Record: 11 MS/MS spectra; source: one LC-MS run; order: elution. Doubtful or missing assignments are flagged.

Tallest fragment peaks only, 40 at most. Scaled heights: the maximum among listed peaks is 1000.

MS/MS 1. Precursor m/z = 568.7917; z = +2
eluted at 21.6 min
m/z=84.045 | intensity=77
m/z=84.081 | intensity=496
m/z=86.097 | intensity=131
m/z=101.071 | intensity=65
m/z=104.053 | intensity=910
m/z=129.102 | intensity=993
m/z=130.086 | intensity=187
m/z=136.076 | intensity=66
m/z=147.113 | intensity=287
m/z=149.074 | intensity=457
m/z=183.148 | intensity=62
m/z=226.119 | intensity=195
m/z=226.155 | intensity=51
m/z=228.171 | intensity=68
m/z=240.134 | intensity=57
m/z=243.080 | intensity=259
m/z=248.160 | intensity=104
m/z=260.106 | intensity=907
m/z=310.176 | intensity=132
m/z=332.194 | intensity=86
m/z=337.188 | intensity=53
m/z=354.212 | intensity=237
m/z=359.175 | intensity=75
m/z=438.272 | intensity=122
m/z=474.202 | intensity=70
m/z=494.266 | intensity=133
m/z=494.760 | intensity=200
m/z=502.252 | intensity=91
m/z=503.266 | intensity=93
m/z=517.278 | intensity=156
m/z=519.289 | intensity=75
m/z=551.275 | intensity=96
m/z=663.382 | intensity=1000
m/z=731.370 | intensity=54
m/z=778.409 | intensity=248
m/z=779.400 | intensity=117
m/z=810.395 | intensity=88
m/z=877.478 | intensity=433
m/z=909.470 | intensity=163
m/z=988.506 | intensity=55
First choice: MQVDPQKYK
P(correct): 99%
Chemical formula: C50H81N13O15S; Theoretical neutral mass: 1135.5696 Da; Mass error: -0.6 ppm; Bond coverage: 7 of 8; Residues whose order the peaks leave open: P5-Q6
Peak labels: 663.382 (y5+); 129.102 (y1-H2O+); 104.053 (imm(M)); 260.106 (b2+); 84.081 (imm(K-NH3)); 877.478 (y7+); 147.113 (y1+); 243.080 (b2-NH3+); 778.409 (y6+); 354.212 (PQK internal); 494.760 (y8-NH3++); 226.119 (PQ internal); 130.086 (y1-NH3+); 517.278 (PQKY internal); 494.266 (y8-H2O++); 310.176 (y2+); 438.272 (y3+); 503.266 (y8++); 332.194 (y5++); 84.045 (imm(Q-NH3)); 359.175 (b3+); 474.202 (b4+); 136.076 (imm(Y)); 101.071 (imm(Q)); 988.506 (y8-NH3+)

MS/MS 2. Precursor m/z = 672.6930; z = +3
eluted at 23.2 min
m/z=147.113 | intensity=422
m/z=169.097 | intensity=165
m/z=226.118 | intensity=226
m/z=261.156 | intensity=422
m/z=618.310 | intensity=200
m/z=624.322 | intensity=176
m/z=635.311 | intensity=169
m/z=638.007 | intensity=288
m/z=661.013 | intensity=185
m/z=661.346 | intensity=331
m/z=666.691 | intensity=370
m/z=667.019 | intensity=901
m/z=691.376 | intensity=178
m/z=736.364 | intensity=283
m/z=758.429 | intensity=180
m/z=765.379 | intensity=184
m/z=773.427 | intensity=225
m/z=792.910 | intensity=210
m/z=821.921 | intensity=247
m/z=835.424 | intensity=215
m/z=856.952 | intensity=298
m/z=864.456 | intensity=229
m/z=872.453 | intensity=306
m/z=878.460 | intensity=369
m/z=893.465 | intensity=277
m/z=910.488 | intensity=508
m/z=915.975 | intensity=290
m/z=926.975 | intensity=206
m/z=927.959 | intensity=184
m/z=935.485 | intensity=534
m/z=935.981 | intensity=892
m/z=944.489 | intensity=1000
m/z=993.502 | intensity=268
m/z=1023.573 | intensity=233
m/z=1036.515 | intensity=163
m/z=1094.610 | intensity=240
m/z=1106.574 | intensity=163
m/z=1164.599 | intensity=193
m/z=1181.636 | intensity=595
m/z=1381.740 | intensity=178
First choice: KGSSFQTVSALHRENLNK
P(correct): 99%
Chemical formula: C86H142N28O28; Theoretical neutral mass: 2015.0548 Da; Mass error: +1.2 ppm; Bond coverage: 13 of 17; Residues whose order the peaks leave open: S4-Q6, R13-N15
Peak labels: 944.489 (y17++); 667.019 (parent-NH3+++); 935.981 (y17-NH3++); 1181.636 (y10+); 935.485 (b17++); 910.488 (y7+); 147.113 (y1+); 261.156 (y2+); 666.691 (parent-H2O+++); 878.460 (b16++); 872.453 (y15++); 915.975 (y16++); 736.364 (b7+); 893.465 (y7-NH3+); 993.502 (b10+); 821.921 (b15++); 1094.610 (y9+); 1023.573 (y8+); 773.427 (y6+); 835.424 (b8+); 926.975 (b17-NH3++); 1164.599 (y10-NH3+); 691.376 (y12++); 1381.740 (y12+); 635.311 (b6+); 169.097 (b2-NH3+); 1106.574 (b11+)

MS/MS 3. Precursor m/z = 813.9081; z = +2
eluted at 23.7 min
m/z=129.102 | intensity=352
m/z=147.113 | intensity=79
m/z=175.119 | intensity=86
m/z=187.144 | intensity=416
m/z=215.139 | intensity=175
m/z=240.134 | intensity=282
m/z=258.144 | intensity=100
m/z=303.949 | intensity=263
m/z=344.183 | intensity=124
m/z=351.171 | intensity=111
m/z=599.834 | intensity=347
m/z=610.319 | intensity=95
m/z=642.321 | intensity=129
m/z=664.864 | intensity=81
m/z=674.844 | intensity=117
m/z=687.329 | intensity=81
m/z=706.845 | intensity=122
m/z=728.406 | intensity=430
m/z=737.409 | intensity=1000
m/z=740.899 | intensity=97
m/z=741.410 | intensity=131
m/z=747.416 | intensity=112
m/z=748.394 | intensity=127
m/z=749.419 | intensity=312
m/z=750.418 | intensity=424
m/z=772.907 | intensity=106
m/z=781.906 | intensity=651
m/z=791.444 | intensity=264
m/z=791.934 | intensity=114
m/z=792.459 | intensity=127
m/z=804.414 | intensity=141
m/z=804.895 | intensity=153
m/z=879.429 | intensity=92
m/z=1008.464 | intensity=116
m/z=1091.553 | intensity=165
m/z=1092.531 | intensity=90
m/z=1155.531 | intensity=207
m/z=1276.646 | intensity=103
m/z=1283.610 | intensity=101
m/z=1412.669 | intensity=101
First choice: TIEKFEKEAAEM[+15.9949]GK
P(correct): 99%
Chemical formula: C70H115N17O25S; Theoretical neutral mass: 1625.7971 Da; Mass error: +2.8 ppm; Bond coverage: 7 of 13; Residues whose order the peaks leave open: T1-I2, K7-E11, M12-G13
Peak labels: 781.906 (parent-CH4SO++); 187.144 (a2+); 129.102 (y1-H2O+); 1155.531 (y10+); 215.139 (b2+); 804.895 (parent-H2O++); 642.321 (y11++); 748.394 (b6+); 344.183 (b3+); 706.845 (y12++); 674.844 (y12-CH4SO++); 1008.464 (y9+); 351.171 (y3+); 1276.646 (b11+); 1412.669 (y12+); 1283.610 (y11+); 610.319 (y11-CH4SO++); 879.429 (y8+); 687.329 (y7-CH4SO+); 147.113 (y1+)

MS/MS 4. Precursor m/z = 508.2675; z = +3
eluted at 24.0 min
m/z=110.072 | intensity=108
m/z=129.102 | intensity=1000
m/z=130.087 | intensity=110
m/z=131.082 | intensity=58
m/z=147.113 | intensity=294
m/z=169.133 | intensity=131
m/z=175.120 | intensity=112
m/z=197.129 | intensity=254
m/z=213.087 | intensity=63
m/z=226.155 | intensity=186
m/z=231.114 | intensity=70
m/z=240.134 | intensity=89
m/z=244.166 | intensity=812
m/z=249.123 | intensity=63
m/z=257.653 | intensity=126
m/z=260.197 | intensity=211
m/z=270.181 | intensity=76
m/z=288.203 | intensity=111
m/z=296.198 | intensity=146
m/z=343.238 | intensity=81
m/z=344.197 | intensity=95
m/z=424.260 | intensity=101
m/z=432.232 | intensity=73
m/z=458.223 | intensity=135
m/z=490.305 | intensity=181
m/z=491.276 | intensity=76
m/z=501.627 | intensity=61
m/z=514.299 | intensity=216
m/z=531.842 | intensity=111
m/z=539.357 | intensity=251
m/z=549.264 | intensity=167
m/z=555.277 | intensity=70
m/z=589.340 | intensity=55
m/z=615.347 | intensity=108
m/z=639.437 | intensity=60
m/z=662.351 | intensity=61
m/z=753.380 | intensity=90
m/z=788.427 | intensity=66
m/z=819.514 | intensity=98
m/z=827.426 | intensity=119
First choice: DKIHTTPDTPEIR
P(correct): 90%
Chemical formula: C65H107N19O23; Theoretical neutral mass: 1521.7787 Da; Mass error: +1.3 ppm; Bond coverage: 5 of 12; Residues whose order the peaks leave open: D1-T6, P7-D8, P10-E11
Peak labels: 514.299 (y4+); 257.653 (y4++); 827.426 (y7+); 175.120 (y1+); 288.203 (y2+); 110.072 (imm(H)); 615.347 (y5+)

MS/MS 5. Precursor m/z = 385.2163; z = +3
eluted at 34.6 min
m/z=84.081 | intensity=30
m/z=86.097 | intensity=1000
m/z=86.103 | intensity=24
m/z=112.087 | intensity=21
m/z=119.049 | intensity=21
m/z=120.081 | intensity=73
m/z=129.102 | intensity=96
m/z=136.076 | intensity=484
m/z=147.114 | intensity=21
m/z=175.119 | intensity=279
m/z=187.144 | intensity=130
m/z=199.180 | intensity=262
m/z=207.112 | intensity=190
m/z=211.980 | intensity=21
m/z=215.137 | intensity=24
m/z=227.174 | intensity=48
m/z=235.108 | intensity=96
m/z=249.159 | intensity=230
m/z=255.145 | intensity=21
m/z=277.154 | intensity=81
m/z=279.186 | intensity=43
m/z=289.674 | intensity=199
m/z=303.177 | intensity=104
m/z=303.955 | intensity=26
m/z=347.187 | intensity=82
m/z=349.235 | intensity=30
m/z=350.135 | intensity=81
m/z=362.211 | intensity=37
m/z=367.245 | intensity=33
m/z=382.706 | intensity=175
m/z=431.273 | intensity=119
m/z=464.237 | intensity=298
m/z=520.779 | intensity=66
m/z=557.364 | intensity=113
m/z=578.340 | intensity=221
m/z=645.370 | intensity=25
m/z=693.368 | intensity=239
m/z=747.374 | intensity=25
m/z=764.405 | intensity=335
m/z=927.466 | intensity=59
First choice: ILYADFKQR
P(correct): 99%
Chemical formula: C54H84N14O14; Theoretical neutral mass: 1152.6291 Da; Mass error: -1.8 ppm; Bond coverage: 8 of 8; Residues whose order the peaks leave open: none
Peak labels: 86.097 (imm(L/I)); 136.076 (imm(Y)); 764.405 (y6+); 464.237 (y7++); 175.119 (y1+); 199.180 (a2+); 693.368 (y5+); 249.159 (LY-CO internal); 578.340 (y4+); 289.674 (y4++); 207.112 (YA-CO internal); 382.706 (y6++); 431.273 (y3+); 303.177 (y2+); 235.108 (YA internal); 347.187 (y5++); 350.135 (YAD internal); 277.154 (LY internal); 120.081 (imm(F)); 520.779 (y8++); 927.466 (y7+); 227.174 (b2+); 84.081 (imm(K-NH3)); 747.374 (y6-NH3+); 112.087 (imm(R-NH3))

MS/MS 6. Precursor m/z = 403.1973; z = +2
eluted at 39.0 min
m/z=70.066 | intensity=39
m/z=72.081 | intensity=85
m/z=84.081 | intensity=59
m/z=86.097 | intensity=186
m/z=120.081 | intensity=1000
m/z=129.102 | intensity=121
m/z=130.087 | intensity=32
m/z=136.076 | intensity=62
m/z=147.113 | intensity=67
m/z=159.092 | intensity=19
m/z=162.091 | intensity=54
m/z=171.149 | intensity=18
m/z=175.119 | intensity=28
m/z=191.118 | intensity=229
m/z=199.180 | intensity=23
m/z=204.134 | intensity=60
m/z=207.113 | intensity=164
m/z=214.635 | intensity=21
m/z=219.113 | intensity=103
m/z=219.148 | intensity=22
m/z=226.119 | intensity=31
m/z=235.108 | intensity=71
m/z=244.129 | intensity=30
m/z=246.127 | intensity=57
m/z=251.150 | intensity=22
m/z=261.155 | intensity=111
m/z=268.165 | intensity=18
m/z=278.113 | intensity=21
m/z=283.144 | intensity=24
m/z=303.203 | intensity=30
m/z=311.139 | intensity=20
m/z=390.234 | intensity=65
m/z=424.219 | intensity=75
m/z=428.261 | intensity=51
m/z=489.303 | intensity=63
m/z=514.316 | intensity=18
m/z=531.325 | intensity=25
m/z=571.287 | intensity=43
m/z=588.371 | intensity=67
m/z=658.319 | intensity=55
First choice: SLC[+57.0215]SPGGK
P(correct): 90%
Chemical formula: C32H56N10O12S; Theoretical neutral mass: 804.3800 Da; Mass error: +0.1 ppm; Bond coverage: 3 of 7; Residues whose order the peaks leave open: S1-P5
Peak labels: 86.097 (imm(L/I)); 129.102 (y1-H2O+); 261.155 (y3+); 147.113 (y1+); 204.134 (y2+); 84.081 (imm(K-NH3)); 70.066 (imm(P)); 130.087 (y1-NH3+); 244.129 (y3-NH3+)
Probably mixed in: AFVVSVGK (2+), giving 219.113 (b2+); 303.203 (y3+); 390.234 (y4+); 489.303 (y5+); 588.371 (y6+)

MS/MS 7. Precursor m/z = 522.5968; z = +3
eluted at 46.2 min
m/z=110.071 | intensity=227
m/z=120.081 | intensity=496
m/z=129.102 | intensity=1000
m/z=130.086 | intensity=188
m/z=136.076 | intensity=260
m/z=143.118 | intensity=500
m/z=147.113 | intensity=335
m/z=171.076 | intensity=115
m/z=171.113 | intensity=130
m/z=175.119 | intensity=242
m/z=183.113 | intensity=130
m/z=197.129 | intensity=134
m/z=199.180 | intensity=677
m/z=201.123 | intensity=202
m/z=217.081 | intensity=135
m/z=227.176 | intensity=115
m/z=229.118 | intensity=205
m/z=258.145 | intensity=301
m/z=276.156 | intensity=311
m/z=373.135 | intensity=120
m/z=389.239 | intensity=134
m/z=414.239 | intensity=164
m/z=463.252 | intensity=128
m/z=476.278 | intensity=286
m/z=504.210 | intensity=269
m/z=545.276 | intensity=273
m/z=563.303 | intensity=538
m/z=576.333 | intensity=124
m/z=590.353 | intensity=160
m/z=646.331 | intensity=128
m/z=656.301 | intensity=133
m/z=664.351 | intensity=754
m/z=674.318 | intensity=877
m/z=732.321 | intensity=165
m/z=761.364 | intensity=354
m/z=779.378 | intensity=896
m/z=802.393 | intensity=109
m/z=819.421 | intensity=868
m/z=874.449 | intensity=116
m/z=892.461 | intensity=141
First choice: GLKDMELDTSSIEK
P(correct): 99%
Chemical formula: C65H112N16O26S; Theoretical neutral mass: 1564.7654 Da; Mass error: +2.0 ppm; Bond coverage: 10 of 13; Residues whose order the peaks leave open: G1-L2, K3-D4
Peak labels: 129.102 (y1-H2O+); 779.378 (y7+); 674.318 (b6+); 664.351 (y6+); 563.303 (y5+); 143.118 (a2+); 761.364 (y7-H2O+); 147.113 (y1+); 276.156 (y2+); 258.145 (y2-H2O+); 545.276 (b5+); 504.210 (KDME internal); 229.118 (LD internal); 201.123 (SI internal); 130.086 (y1-NH3+); 414.239 (b4+); 892.461 (y8+); 217.081 (DT internal); 389.239 (y3+); 656.301 (b6-H2O+); 183.113 (SI-H2O internal); 171.113 (b2+); 874.449 (y8-H2O+)

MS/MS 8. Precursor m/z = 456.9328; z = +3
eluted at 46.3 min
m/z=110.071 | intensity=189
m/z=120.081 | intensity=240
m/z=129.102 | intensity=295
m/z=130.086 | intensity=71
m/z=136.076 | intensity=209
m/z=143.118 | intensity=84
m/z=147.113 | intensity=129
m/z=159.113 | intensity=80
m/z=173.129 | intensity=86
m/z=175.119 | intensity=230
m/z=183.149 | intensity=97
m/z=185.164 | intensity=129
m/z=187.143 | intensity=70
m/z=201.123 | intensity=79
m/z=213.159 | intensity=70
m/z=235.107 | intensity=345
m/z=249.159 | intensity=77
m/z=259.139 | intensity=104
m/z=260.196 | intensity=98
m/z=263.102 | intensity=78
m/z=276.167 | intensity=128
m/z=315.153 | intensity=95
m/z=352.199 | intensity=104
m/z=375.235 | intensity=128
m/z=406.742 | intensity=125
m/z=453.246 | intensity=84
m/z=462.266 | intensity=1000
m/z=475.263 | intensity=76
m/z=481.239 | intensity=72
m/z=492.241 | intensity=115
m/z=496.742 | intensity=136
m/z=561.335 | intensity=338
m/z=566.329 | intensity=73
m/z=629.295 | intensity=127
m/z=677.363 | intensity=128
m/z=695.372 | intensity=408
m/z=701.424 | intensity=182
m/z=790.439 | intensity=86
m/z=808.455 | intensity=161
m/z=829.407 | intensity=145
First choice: TLHTLEIVSVTR
P(correct): 99%
Chemical formula: C60H105N17O19; Theoretical neutral mass: 1367.7773 Da; Mass error: -0.5 ppm; Bond coverage: 9 of 11; Residues whose order the peaks leave open: T1-H3
Peak labels: 462.266 (y4+); 695.372 (b6+); 561.335 (y5+); 175.119 (y1+); 110.071 (imm(H)); 808.455 (b7+); 185.164 (IV-CO internal); 276.167 (y2+); 677.363 (b6-H2O+); 375.235 (y3+); 352.199 (b3+); 259.139 (y2-NH3+); 173.129 (VT-CO internal); 790.439 (b7-H2O+); 453.246 (b4+); 201.123 (VT internal); 566.329 (b5+); 481.239 (HTLE internal); 187.143 (a2+); 213.159 (IV internal)

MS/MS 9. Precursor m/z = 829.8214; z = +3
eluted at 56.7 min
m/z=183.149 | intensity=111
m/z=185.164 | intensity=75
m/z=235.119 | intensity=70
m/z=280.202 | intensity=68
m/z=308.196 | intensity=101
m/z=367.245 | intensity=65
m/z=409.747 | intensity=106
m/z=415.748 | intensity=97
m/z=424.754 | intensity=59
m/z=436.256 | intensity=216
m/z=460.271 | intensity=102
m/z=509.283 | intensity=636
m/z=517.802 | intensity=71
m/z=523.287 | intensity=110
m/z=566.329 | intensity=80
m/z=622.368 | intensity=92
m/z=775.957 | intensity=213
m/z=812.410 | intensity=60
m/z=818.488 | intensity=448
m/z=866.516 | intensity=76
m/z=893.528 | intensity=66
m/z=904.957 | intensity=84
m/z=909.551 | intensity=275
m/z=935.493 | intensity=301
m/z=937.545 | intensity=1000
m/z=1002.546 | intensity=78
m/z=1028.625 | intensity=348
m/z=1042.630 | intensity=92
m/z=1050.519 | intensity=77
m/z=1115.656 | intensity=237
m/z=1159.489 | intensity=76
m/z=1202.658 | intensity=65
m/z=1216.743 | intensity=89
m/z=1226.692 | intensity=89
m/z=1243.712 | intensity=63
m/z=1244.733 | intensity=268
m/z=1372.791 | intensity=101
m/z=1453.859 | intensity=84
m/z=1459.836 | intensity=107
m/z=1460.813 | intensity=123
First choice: RPIPISTTAPPIQSPLPVIPHQK
P(correct): 99%
Chemical formula: C115H191N31O30; Theoretical neutral mass: 2486.4373 Da; Mass error: +2.0 ppm; Bond coverage: 11 of 22; Residues whose order the peaks leave open: R1-I3, P4-T8, P15-L16, P17-V18, P20-K23
Peak labels: 937.545 (b9+); 509.283 (y4+); 818.488 (y7+); 1028.625 (y9+); 909.551 (a9+); 1244.733 (b12+); 1115.656 (y10+); 436.256 (PPIQ internal); 775.957 (y14++); 523.287 (PPIQS internal); 1459.836 (b14+); 409.747 (y7++); 460.271 (b9-H2O++); 308.196 (PIP internal); 1372.791 (b13+); 622.368 (y5+); 1226.692 (y11-NH3+); 1216.743 (a12+); 1453.859 (y13+); 566.329 (b11++); 866.516 (b8+); 517.802 (b10++); 235.119 (PH internal); 367.245 (b3+); 1243.712 (y11+); 424.754 (b8-H2O++)

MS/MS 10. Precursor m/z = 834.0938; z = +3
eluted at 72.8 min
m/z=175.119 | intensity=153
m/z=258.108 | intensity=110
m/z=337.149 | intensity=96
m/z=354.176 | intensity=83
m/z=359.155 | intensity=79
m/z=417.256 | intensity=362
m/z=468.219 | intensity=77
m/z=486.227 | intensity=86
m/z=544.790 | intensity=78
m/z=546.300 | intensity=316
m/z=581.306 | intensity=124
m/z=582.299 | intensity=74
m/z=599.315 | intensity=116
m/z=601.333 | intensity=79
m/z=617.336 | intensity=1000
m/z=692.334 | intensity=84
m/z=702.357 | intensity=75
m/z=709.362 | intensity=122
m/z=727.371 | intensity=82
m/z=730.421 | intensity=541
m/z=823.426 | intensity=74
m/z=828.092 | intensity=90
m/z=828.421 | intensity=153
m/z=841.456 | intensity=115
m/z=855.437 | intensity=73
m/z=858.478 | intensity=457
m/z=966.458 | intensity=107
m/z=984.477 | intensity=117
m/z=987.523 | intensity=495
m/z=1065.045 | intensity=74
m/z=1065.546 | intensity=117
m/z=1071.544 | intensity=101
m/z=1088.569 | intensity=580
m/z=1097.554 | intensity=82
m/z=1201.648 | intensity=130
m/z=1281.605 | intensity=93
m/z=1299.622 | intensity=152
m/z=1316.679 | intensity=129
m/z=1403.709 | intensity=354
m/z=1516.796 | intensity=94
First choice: ENKNLQQEISDLTEQIAEGGKR
P(correct): 99%
Chemical formula: C103H174N32O40; Theoretical neutral mass: 2499.2565 Da; Mass error: +1.2 ppm; Bond coverage: 17 of 21; Residues whose order the peaks leave open: E1-K3, G19-K21
Peak labels: 617.336 (y6+); 1088.569 (y10+); 730.421 (y7+); 987.523 (y9+); 858.478 (y8+); 417.256 (y4+); 1403.709 (y13+); 546.300 (y5+); 175.119 (y1+); 828.421 (parent-NH3+++); 1299.622 (b11+); 1201.648 (y11+); 1316.679 (y12+); 581.306 (b5-H2O+); 709.362 (b6-H2O+); 984.477 (b8+); 1065.546 (y19++ isotope); 599.315 (b5+); 841.456 (y8-NH3+); 258.108 (QE internal); 966.458 (b8-H2O+); 1071.544 (y10-NH3+); 1516.796 (y14+); 1281.605 (b11-H2O+); 828.092 (parent-H2O+++); 486.227 (b4+); 354.176 (b3-H2O+); 727.371 (b6+); 1097.554 (b9+); 601.333 (y11++); 359.155 (TEQ internal); 544.790 (y10++); 468.219 (b4-H2O+); 702.357 (y13++); 1065.045 (y19++); 823.426 (y15++); 855.437 (b7+)

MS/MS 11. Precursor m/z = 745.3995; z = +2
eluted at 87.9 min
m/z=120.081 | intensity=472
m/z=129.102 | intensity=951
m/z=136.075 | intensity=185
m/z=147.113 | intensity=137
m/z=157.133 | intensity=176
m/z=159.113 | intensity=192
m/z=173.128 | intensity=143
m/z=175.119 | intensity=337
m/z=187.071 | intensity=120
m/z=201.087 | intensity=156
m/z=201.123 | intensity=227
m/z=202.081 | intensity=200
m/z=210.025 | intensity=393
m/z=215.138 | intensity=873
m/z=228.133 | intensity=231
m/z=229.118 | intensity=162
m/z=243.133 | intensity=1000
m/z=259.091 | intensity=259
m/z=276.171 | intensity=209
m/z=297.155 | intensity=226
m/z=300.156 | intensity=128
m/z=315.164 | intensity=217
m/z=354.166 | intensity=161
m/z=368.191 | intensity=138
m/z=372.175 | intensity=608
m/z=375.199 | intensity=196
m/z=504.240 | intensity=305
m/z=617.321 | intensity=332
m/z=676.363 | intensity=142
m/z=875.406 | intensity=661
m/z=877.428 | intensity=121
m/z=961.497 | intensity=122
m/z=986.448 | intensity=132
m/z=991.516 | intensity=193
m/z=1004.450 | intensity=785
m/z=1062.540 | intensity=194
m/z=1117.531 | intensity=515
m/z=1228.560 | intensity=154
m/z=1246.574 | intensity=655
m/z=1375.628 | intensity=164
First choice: VAQSLEVKGSRC[+57.0215]R
P(correct): 60%
Alternatives: something unlisted (prob. 40%)
Peak labels: 175.119 (y1+); 991.516 (y8+); 368.191 (b4-H2O+)
Probably mixed in: IEELEEEIEAER (2+), giving 243.133 (b2+); 372.175 (b3+); 375.199 (y3+); 504.240 (y4+); 617.321 (y5+); 875.406 (y7+); 1004.450 (y8+); 1117.531 (y9+); 1246.574 (y10+); 1375.628 (y11+)

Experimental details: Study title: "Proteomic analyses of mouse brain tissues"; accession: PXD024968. The specimen is from Mus musculus. The proteins had been digested by trypsin. Which instrument and fragmentation? Q Exactive HF and HCD.